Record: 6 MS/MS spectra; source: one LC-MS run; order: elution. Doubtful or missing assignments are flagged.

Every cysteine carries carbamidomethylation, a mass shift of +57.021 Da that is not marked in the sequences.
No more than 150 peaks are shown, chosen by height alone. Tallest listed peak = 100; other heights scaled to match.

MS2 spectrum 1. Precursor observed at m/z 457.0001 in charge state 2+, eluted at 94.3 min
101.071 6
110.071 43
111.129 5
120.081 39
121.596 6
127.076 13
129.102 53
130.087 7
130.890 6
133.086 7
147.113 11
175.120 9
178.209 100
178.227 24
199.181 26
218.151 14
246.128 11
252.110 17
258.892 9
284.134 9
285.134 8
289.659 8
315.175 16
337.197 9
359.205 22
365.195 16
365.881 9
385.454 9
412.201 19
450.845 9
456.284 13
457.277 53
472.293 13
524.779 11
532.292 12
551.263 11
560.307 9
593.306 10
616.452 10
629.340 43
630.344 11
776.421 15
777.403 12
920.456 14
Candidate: no confident match

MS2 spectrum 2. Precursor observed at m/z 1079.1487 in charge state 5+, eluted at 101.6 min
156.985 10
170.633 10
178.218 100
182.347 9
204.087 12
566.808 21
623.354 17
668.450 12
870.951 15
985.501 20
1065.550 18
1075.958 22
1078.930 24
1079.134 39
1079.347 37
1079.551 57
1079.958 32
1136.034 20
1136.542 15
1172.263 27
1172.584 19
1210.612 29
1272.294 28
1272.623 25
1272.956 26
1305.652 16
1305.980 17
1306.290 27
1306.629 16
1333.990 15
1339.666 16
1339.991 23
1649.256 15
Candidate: no peptide assigned

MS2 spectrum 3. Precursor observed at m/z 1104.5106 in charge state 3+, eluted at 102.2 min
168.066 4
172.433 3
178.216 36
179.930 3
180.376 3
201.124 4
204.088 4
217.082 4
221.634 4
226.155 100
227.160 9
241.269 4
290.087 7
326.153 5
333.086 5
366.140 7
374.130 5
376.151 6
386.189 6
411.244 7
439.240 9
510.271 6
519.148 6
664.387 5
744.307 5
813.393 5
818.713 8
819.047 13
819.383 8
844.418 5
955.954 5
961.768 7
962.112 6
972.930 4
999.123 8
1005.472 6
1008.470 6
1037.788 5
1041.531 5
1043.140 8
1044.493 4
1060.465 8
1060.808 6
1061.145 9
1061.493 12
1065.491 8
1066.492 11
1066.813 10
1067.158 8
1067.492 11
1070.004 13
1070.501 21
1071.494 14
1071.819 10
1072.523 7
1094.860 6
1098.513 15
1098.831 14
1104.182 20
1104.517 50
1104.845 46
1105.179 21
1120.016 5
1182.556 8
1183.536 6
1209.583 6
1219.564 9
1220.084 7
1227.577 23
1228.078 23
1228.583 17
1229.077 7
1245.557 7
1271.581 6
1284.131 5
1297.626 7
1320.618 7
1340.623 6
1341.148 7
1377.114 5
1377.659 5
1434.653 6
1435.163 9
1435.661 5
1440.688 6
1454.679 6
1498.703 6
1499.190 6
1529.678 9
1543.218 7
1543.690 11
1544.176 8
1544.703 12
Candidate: unidentified

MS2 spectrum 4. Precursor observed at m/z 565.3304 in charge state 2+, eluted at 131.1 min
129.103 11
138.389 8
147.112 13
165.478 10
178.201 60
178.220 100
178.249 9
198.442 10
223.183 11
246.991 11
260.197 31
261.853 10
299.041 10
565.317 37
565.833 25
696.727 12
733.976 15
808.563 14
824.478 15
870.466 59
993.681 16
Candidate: unassigned

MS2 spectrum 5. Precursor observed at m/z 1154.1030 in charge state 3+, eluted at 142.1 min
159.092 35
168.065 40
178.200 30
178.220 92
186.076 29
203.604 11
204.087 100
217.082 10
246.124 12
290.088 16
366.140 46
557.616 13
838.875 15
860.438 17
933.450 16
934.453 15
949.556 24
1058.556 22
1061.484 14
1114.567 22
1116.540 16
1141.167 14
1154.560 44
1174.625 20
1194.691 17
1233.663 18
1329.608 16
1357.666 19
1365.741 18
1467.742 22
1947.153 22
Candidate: no confident match

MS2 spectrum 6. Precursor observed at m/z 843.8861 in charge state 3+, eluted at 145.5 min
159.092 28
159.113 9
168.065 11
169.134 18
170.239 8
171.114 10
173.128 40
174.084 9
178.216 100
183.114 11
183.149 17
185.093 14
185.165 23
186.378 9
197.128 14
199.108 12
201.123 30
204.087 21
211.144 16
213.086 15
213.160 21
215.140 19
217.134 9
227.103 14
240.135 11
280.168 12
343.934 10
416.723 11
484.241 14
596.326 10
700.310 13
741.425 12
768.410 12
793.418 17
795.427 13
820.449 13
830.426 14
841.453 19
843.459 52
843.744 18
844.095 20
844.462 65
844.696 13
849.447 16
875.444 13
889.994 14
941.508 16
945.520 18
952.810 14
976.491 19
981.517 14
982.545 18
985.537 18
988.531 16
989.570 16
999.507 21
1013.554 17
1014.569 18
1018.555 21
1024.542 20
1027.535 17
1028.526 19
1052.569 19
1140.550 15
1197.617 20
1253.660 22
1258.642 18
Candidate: none found

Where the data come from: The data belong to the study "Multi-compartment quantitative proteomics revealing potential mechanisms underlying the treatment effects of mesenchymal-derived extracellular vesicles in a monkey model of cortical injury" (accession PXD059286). The biological material was derived from Macaca mulatta. The sample: material: depleted plasma; health: cortical injury of primary motor cortex; time: 14 days after injury (before second infusion). Protease for the digest: trypsin. Acquisition details: instrument Orbitrap Fusion Lumos, fragmentation HCD.